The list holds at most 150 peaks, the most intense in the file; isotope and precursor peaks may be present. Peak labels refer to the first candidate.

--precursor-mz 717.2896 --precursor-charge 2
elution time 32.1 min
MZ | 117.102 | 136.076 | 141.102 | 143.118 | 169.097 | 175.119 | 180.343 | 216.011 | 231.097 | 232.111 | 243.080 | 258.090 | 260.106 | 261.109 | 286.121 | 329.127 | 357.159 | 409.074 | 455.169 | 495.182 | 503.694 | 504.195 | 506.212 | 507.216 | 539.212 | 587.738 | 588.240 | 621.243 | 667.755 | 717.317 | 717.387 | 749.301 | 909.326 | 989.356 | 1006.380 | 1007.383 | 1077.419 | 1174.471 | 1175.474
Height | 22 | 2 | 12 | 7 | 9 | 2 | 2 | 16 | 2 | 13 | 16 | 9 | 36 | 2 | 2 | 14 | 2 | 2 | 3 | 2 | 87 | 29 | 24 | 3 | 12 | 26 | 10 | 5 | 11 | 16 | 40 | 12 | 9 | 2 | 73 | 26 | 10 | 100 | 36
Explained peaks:
175.119 → y1 +R
506.212 → y4 +GC[Carbamidomethyl]N
621.243 → y5 +D
749.301 → y6 +Q
909.326 → y7 +C[Carbamidomethyl]
455.169 → y7^2
1006.380 → y8 +P
503.694 → y8^2
1077.419 → y9 +A
539.212 → y9^2
1174.471 → y10 +P
587.738 → y10^2
667.755 → y11^2 +C[Carbamidomethyl]
260.106 → b2 +VC[Carbamidomethyl]
357.159 → b3 +P
989.356 → y8-NH3
495.182 → y8-NH3^2
232.111 → a2
141.102 → internal PA-CO
169.097 → internal PA
258.090 → internal C[Carbamidomethyl]P
329.127 → internal C[Carbamidomethyl]PA
261.109 → b2 M+1
504.195 → y8^2 M+1
507.216 → y4 M+1
588.240 → y10^2 M+1
1007.383 → y8 M+1
1175.474 → y10 M+1
Suggested sequence: VC[Carbamidomethyl]PAPC[Carbamidomethyl]QDGC[Carbamidomethyl]NR
Probability correct: 0.99
Calculated monoisotopic mass: 1432.5646 Da
Explained intensity: 82%
Backbone bonds with an ion: 9 of 11
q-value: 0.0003
Neutral mass: 1432.565 Da
Order not shown by the fragments: G9-N11

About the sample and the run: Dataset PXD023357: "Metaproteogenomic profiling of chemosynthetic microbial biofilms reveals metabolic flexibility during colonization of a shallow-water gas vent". Conditions of this sample: organism: microbial mat metagenome (Epsilon- and Gammaproteobacteria); material: filamentous microbial biofilm; setting: shallow-water marine gas vent, about 3 m depth; extract: total protein, Laemmli buffer and urea, in-gel trypsin digest; method: label-free nanoLC-MS/MS, C18, Q Exactive HF, data-dependent acquisition. Digestion: trypsin.